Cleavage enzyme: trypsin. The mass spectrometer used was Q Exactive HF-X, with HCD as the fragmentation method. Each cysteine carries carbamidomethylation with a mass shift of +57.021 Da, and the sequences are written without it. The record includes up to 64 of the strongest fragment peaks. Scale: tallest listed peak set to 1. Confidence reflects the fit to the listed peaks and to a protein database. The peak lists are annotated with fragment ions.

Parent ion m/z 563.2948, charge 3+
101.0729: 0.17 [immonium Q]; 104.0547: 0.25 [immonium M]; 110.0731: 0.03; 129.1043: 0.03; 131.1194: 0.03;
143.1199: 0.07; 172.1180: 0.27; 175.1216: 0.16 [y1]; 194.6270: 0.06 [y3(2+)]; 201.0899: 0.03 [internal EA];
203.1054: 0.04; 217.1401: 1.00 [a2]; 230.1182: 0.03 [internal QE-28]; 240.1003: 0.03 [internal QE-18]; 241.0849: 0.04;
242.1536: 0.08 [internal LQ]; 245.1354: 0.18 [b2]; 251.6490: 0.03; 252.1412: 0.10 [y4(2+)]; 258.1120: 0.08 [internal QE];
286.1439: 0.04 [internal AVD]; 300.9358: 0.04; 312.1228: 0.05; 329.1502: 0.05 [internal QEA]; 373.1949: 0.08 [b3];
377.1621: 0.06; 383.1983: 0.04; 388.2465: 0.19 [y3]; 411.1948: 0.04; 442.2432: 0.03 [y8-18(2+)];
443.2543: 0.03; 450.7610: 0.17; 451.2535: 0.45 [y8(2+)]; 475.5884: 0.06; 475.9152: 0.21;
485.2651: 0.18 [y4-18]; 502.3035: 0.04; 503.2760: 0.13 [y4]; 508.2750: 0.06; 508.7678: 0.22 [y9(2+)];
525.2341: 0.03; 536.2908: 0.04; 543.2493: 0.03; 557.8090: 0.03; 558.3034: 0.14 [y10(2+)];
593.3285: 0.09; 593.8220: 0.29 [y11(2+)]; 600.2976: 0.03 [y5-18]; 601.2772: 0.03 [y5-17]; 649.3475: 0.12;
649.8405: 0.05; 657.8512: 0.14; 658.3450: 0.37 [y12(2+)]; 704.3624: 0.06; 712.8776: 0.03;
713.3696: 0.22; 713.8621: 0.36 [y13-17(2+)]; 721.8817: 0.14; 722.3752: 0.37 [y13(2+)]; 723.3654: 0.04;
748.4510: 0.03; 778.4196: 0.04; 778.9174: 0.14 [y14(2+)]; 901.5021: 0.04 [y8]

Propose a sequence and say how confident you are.
MLQEAVDGLIDN(+0.98)GRR
P(correct): 0.99
Could also be: -

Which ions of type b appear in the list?
b2 and b3.

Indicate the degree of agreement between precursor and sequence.
Calculation gives m/z 563.2859, hence an error of +15.8 ppm.